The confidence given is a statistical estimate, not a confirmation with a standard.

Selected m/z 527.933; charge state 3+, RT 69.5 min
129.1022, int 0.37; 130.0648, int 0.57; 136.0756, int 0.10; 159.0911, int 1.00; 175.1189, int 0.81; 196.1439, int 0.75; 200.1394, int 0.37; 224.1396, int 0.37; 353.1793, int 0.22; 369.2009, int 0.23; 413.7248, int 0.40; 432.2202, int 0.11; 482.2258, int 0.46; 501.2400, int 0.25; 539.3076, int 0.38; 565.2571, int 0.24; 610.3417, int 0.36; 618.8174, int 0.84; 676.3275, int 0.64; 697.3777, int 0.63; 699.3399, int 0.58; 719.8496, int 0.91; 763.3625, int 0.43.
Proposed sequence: RQSEPTWSAAVGHR, 99%
Elemental formula: C67H104N24O21
Explained intensity: 38%
Backbone bonds with an ion: 7 of 13
Species: Pseudomonas putida
Neutral mass: 1580.777 Da
Marked peaks: imm(W) 159.09, y1 175.12, y3 369.20, b4 501.24, y5 539.31, y6 610.34, y7 697.38, b6 699.34

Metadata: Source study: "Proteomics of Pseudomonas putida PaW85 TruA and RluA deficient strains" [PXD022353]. The sample under study is from Pseudomonas putida KT2440. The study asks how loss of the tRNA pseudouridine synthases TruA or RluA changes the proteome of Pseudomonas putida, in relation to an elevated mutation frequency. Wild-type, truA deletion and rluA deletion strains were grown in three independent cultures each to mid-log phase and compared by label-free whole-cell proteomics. The sample: strain: PaW85 (KT2440 isogenic); material: whole cells; genotype: truA deletion; medium: M9 glucose + casamino acids; time: mid-log phase. Enzyme used for proteolysis: trypsin. Spectra were acquired on LTQ Orbitrap XL.